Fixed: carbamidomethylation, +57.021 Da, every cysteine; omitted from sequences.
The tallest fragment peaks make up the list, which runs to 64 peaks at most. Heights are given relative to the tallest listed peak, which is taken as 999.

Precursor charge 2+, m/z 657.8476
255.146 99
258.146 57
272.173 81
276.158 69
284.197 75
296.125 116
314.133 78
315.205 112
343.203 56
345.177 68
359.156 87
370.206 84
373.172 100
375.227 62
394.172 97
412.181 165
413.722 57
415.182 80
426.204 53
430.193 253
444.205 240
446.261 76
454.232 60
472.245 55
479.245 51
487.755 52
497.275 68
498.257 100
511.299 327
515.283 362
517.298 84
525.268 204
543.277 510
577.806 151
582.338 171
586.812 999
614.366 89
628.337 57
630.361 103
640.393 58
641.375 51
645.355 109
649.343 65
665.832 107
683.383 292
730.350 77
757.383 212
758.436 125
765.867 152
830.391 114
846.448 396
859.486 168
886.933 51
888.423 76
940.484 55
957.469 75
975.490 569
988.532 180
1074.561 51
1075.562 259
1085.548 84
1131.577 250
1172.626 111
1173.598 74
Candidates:
* AAPSETIQAAVEK	99%
PTMs: none | Chemical formula: C56H95N15O21 | Calculated mass: 1313.6827 Da | Precursor mass error: -1.6 ppm | Explained intensity: 32% | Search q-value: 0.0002 | Specificity: one end was not made by the enzyme | Stretches of unproven order: E12-K13
Explained peaks:
m/z 258.15: y(2)-H2O
m/z 276.16: y(2)
m/z 296.13: internal PSE-H2O
m/z 314.13: internal PSE
m/z 370.21: internal QAAV
m/z 375.23: y(3)
m/z 415.18: internal PSET
m/z 446.26: y(4)
m/z 517.30: y(5)
m/z 577.81: y(11)-H2O^2
m/z 586.81: y(11)^2
m/z 628.34: y(6)-NH3
m/z 645.36: y(6)
m/z 649.34: precursor-NH3^2
m/z 758.44: y(7)
m/z 859.49: y(8)
m/z 940.48: b(10)
m/z 988.53: y(9)
m/z 1075.56: y(10)
m/z 1172.63: y(11)

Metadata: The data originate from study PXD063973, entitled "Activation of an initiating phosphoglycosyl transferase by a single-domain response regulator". The analysed material came from Myxococcus xanthus DK 1622. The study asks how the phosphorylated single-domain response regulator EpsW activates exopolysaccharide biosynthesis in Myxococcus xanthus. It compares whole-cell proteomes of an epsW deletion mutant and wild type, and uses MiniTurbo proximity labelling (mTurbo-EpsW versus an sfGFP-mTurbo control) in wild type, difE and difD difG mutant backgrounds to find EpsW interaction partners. The sample: strain: DK1622 background; material: cells. Proteins were cut into peptides with trypsin. Mass spectrometer: Orbitrap Exploris 480. Fragmentation method: HCD.